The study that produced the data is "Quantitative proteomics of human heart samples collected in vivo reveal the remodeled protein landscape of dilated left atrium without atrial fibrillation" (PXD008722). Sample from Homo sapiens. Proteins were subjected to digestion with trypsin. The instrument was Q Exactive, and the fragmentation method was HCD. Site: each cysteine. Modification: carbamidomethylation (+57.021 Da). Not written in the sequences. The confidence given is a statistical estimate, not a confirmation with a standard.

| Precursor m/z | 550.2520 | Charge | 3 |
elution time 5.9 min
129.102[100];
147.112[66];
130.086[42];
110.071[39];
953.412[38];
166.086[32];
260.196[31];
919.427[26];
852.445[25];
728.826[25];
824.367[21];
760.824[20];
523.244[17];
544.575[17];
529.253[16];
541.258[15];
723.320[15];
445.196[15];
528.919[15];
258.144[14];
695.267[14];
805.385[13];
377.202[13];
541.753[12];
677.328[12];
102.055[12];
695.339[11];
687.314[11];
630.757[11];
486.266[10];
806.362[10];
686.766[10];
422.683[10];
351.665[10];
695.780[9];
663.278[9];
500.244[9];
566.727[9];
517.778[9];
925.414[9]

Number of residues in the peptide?
13 residues.

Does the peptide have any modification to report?
Yes, the peptide has oxidation on M2.

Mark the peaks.
imm. E 102.055, imm. H 110.071, y_1-H2O 129.102, y_1-NH3 130.086, y_1 147.112, y_2 260.196, b_7++ 422.683, precursor-CH4SO+++ 528.919, precursor-CH4SO+++ M+1 529.253, precursor-NH3+++ 544.575, b_9++ 566.727, b_10++ 630.757, y_5 677.328, b_11-NH3++ 686.766, y_12-CH4SO++ 728.826, y_12++ 760.824, y_6 805.385, y_7 919.427

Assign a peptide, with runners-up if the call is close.
KM[Oxidation]ETSHNQCQELK (0.99)

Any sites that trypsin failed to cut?
The sequence shows 1: after K1.